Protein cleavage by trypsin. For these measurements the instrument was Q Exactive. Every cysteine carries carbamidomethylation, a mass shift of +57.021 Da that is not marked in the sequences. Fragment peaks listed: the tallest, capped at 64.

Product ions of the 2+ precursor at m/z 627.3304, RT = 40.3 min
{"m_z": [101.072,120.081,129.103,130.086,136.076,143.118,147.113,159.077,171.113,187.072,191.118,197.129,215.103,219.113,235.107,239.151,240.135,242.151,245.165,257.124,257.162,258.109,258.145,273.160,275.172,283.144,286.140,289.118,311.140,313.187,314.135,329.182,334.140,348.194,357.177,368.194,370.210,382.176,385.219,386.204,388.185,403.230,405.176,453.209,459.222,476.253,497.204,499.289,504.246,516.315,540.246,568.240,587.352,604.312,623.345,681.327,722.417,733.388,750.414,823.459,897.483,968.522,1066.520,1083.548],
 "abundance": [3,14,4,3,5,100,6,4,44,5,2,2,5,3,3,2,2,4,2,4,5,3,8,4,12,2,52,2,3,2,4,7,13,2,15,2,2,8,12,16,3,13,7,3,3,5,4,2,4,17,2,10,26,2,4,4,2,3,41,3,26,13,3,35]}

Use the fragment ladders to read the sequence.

Precursor m/z 627.3304, charge 2+, neutral mass 1252.646 Da.

y ions, from the C-terminus, starting at water plus a proton (19.018):
y1 147.113: +128.095 = K
y2 275.172: +128.059 = Q
y3 403.230: +128.058 = Q
y4 516.315: +113.085 = L/I
y5 587.352: +71.037 = A
y6 750.414: +163.062 = Y
y7 897.483: +147.069 = F
y8 968.522: +71.039 = A
y9 1083.548: +115.026 = D
Mass difference, last y ion to MH+: 170.11 = a gap, perhaps A + V, or G + L/I

b ions, from the N-terminus, starting at a proton (1.007):
b2 171.113: +170.106 = a gap, perhaps A + V, or G + L/I
b3 286.140: +115.027 = D
b4 357.177: +71.037 = A
b5 504.246: +147.069 = F

What the steps support is <gap 170.106>DAFYALQQK; they leave the rest open. Leu and Ile weigh the same, so both are written L.

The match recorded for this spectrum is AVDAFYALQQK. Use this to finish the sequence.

AV accounts for the 170.106 gap (calc. 170.106).
Total: 1252.645 Da calculated, 1252.646 Da from the precursor.

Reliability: secure
Annotated peaks: 101.072 (imm. Q), 120.081 (imm. F), 129.103 (y1-H2O), 130.086 (y1-NH3), 136.076 (imm. Y), 143.118 (a2), 147.113 (y1), 159.077 (internal-DA-CO), 171.113 (b2), 187.072 (internal-DA), 191.118 (internal-AF-CO), 215.103 (internal-VD), 219.113 (internal-AF), 235.107 (internal-YA), 242.151 (internal-LQ), 257.124 (internal-QQ), 257.162 (y2-H2O), 258.145 (a3), 275.172 (y2), 283.144 (internal-FY-CO), 286.140 (b3), 311.140 (internal-FY), 313.187 (internal-ALQ), 329.182 (a4), 334.140 (internal-DAF), 348.194 (internal-YAL), 357.177 (b4), 370.210 (internal-LQQ), 382.176 (internal-AFY), 385.219 (y3-H2O), 386.204 (y3-NH3), 403.230 (y3), 453.209 (internal-AFYA), 476.253 (y8-NH3++), 497.204 (internal-DAFY), 499.289 (y4-NH3), 504.246 (b5), 516.315 (y4), 587.352 (y5), 733.388 (y6-NH3), 750.414 (y6), 897.483 (y7), 968.522 (y8), 1066.520 (y9-NH3), 1083.548 (y9)